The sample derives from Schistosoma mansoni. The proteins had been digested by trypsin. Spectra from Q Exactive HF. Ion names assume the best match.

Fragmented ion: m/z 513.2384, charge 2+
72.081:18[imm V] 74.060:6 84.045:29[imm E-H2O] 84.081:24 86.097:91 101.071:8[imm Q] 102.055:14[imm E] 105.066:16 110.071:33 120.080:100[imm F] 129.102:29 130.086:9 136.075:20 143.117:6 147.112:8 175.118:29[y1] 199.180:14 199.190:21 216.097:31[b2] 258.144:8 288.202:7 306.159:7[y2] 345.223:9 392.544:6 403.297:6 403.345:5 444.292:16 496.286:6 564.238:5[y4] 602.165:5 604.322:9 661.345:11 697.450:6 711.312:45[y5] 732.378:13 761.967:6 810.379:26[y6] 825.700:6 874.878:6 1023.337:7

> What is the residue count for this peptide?
Residue count: 8.

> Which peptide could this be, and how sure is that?
SQVFEEMR (secure)

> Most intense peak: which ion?
The annotation at m/z 120.080 is imm F, which stands for the immonium ion of phenylalanine.